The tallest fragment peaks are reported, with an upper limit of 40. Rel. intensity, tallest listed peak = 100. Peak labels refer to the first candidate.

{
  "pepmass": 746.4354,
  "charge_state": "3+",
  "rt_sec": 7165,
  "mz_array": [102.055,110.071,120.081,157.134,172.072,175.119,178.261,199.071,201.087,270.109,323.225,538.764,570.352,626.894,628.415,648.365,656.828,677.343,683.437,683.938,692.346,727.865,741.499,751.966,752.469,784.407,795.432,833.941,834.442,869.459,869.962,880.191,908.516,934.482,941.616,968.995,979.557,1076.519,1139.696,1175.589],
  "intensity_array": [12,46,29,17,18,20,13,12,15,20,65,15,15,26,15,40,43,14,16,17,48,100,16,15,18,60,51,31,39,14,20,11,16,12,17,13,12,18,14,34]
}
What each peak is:
ion	m/z
immonium E	102.055
immonium F	120.081
y(1)	175.119
y(5)	628.415
b(4)	648.365
y(6)	741.499
b(5)	795.432
b(6)	908.516
y(8)	941.616
b(7)	979.557
ID: (+304.21)-QSGAFLATSESLILQLVR (prob. 90%)
Modified residues: a TMTpro tag on the N-terminus
Share of listed intensity explained: 22%
Protein: Isochorismatase domain-containing protein 2A (Isoc2a, P85094)
Residues: 153-170

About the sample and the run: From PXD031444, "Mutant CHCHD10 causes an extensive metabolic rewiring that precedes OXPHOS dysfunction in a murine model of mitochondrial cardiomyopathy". The sample was sourced from Mus musculus. Recorded for this sample: material: heart. Proteolysis was carried out with trypsin. Mass spectrometer Orbitrap Fusion Lumos, fragmentation HCD.